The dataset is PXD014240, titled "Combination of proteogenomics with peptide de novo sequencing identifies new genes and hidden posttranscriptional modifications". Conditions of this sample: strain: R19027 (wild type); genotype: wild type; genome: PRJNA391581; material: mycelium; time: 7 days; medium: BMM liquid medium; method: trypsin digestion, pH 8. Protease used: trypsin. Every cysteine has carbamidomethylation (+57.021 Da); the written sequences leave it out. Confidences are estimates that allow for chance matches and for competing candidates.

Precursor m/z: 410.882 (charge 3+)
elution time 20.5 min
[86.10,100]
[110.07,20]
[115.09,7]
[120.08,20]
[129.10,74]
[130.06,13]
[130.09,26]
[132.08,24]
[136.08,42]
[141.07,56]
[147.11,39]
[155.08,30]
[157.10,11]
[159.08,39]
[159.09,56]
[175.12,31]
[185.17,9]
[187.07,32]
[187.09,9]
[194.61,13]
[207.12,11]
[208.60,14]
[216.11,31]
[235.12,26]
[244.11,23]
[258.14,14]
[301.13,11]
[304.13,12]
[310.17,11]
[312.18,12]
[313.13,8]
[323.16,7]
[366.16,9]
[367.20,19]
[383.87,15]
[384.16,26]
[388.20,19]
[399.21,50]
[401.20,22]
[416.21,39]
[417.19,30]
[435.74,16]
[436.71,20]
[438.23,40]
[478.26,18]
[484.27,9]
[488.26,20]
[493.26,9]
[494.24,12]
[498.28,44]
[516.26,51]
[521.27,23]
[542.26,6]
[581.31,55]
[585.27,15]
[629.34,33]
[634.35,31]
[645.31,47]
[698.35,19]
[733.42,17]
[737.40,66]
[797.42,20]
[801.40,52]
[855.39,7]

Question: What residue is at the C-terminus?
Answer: K (lysine).

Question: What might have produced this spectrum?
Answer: QAPHVLM(ox)AGYK [high, 99%]

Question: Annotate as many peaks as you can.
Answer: 147.11: y1, 310.17: y2, 367.20: y3, 438.23: y4, 585.27: y5, 698.35: y6, 797.42: y7, 399.21: y7++, 129.10: y1-H2O, 130.09: y1-NH3, 521.27: y5-CH4SO, 634.35: y6-CH4SO, 416.21: b4-H2O, 417.19: b4-NH3, 208.60: b4-H2O++, 516.26: b5-NH3, 258.14: b5-H2O++, 629.34: b6-NH3, 388.20: b7-H2O++, 86.10: immonium L/I, 110.07: immonium H, 136.08: immonium Y

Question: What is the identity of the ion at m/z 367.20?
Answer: That's y3 at m/z 367.20, in other words the last 3 residues (GYK), charge 1+.

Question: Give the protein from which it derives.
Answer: DNA-directed RNA polymerase RBP11-like dimerisation domain-containing protein (SMACR_02632, A0A8S9A5K0), residues 52 to 62.

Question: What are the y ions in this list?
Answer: y1, y2, y3, y4, y5, y6 and y7.

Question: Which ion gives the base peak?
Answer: You are looking at immonium L/I at m/z 86.10, which corresponds to the immonium ion of leucine or isoleucine.